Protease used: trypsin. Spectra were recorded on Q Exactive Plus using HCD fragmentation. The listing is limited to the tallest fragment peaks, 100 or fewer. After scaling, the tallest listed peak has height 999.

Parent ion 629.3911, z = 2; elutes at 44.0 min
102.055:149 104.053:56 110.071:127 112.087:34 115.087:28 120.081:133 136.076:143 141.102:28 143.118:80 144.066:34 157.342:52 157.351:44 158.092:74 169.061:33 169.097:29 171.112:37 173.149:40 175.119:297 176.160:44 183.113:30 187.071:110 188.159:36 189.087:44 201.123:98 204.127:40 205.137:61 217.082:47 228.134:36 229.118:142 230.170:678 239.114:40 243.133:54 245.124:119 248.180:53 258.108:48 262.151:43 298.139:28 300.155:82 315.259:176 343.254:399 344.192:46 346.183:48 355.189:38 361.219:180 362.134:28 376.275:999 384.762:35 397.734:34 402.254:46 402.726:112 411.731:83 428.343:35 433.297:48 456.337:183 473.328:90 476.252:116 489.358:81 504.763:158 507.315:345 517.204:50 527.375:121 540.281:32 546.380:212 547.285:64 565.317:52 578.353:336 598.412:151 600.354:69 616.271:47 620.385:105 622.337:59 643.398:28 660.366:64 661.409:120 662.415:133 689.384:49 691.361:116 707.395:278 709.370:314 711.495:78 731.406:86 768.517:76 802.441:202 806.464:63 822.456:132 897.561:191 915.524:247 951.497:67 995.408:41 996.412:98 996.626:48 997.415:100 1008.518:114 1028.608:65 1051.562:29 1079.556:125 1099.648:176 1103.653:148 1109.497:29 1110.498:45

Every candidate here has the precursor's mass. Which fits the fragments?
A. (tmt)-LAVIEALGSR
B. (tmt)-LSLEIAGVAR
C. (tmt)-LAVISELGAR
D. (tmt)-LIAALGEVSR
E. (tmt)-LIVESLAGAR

Answer D: (tmt)-LIAALGEVSR. Matched b and y ions by option: 5 for A, 4 for B, 3 for C, 16 for D and 5 for E.

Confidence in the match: 0.99
Peak assignments:
| m/z | ion |
|---|---|
| 102.055 | E immonium |
| 112.087 | R-17 immonium |
| 158.092 | y1-17 |
| 175.119 | y1 |
| 230.170 | intact tag |
| 245.124 | y2-17 |
| 262.151 | y2 |
| 300.155 | int. LGE |
| 315.259 | a1 |
| 343.254 | b1 |
| 344.192 | y3-17 |
| 361.219 | y3 |
| 428.343 | a2 |
| 456.337 | b2 |
| 527.375 | b3 |
| 547.285 | y5 |
| 598.412 | b4 |
| 620.385 | parent-18(2+) |
| 660.366 | y6 |
| 711.495 | b5 |
| 731.406 | y7 |
| 768.517 | b6 |
| 802.441 | y8 |
| 897.561 | b7 |
| 915.524 | y9 |
| 996.626 | b8 |